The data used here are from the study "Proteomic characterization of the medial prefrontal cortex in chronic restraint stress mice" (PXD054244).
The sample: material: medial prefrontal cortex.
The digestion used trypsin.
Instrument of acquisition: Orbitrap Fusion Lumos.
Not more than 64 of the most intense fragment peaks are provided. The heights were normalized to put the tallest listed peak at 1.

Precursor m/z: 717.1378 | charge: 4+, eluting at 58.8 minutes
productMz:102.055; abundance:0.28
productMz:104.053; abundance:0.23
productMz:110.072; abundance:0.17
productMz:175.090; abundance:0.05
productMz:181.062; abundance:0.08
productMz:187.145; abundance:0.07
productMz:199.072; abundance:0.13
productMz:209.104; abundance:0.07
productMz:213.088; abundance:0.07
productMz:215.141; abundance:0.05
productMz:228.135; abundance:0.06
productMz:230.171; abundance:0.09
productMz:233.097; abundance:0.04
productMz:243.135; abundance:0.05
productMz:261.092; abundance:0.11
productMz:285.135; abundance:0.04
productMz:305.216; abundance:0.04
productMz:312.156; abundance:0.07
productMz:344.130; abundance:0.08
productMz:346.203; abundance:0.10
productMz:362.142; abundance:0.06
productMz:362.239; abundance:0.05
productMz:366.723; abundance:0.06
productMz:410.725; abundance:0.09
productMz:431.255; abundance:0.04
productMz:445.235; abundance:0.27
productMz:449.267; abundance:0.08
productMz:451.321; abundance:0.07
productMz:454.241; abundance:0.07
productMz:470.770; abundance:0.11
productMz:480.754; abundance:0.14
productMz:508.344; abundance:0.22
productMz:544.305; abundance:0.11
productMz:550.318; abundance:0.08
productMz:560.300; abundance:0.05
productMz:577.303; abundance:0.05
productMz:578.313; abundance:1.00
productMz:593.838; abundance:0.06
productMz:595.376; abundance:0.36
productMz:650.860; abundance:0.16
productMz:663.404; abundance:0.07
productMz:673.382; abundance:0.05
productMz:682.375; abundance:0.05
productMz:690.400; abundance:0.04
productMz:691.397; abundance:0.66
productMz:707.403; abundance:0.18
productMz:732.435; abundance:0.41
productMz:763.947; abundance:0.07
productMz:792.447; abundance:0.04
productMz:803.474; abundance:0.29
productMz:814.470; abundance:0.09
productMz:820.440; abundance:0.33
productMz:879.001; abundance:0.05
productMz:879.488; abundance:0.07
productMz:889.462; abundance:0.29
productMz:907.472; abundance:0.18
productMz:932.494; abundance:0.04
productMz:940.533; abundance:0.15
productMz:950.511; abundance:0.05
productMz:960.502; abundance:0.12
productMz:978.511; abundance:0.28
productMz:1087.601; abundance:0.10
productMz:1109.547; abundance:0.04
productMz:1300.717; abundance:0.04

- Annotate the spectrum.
  E immonium (102.055) | M immonium (104.053) | H immonium (110.072) | internal TL-CO (187.145) | internal HA (209.104) | internal TL (215.141) | internal IN (228.135) | internal ME-CO (233.097) | internal EL (243.135) | internal ME (261.092) | internal FH (285.135) | whole tag (305.216) | internal MET-H2O (344.130) | internal MET (362.142) | b1 (362.239) | y4^2 (366.723) | b2-H2O (431.255) | b2 (449.267) | y1 (451.321) | y6^2 (470.770) | y2 (508.344) | y7^2 (544.305) | a3 (550.318) | b3-H2O (560.300) | b3 (578.313) | y8^2 (593.838) | y3 (595.376) | y9^2 (650.860) | a4 (663.404) | b4-H2O (673.382) | b4 (691.397) | y10^2 (707.403) | y4 (732.435) | y11^2 (763.947) | a5 (792.447) | y5 (803.474) | y12^2 (814.470) | b5 (820.440) | b6-H2O (889.462) | b6 (907.472) | y6 (940.533) | a7 (950.511) | b7-H2O (960.502) | b7 (978.511) | y7 (1087.601) | b8 (1109.547) | y9 (1300.717)

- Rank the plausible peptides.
  (tmtpro)-GSELESAMETLINVFHAHSGK(tmtpro)
Estimated probability: 99%
Also possible: none close